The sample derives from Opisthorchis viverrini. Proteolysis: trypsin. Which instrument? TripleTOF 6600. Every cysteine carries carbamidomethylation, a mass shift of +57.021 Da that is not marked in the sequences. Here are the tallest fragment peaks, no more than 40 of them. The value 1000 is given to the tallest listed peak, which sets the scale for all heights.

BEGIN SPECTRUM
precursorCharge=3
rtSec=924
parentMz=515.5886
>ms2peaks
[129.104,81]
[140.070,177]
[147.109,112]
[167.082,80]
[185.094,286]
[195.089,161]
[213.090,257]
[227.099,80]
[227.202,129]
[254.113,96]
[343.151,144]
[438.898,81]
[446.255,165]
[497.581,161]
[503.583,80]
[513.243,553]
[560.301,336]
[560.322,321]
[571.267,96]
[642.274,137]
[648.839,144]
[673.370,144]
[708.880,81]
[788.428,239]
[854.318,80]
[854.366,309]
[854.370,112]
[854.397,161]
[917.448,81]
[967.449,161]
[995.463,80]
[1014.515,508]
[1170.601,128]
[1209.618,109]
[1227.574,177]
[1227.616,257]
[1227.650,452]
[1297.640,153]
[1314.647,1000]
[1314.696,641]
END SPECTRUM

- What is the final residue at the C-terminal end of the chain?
  K, lysine.

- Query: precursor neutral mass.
  Applying (m/z − 1.00728) × 3 yields 1543.744 Da.

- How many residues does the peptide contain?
  14 residues in total.

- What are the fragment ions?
  y1 147.109
y4 446.255
y5 560.301
y6 673.370
y8 917.448
y9 1014.515
y10 1170.601
y11 1227.616
y12 1314.647
y11-18 1209.618
y12-17 1297.640
y12-18^2+ 648.839
b2-18 213.090
b5-18 513.243
b8-18 854.366
b9-18 967.449
PE internal 227.099

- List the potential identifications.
  ETSGRPEDLNEVAK - confident, 99%

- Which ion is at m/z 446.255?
  The peak at m/z 446.255 is y4: the last 4 residues (EVAK), charge 1+.

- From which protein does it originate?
  Uncharacterized protein (T265_08986, A0A074Z777), residues 123 to 136 (not unique: other genes encoding it, 1).

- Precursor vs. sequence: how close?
  The mass error is -2.5 ppm, as the calculated m/z is 515.5899.